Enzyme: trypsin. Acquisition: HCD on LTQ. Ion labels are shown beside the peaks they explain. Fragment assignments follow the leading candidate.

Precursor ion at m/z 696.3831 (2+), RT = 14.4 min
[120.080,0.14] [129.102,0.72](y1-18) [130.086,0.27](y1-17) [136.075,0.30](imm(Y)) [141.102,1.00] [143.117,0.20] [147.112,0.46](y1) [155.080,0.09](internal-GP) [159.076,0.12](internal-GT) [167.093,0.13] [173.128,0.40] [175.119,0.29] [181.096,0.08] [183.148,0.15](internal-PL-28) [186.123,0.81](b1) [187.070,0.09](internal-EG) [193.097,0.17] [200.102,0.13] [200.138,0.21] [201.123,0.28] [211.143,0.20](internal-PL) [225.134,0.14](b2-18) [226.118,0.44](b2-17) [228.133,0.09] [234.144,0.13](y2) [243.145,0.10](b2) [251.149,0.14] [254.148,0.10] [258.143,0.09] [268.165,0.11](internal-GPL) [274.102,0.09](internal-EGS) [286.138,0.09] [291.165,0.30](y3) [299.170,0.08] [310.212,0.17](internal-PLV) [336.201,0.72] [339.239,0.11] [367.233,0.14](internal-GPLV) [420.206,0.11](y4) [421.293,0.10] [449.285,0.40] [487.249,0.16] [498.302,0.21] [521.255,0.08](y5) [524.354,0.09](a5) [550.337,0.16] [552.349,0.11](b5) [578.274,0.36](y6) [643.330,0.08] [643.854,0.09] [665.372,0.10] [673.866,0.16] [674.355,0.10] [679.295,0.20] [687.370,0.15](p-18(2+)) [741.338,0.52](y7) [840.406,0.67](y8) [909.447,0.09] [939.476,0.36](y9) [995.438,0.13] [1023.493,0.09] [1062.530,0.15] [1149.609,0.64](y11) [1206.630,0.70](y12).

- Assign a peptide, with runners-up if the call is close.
  (+57.02)-KGPLVVYGTEGSK (0.90)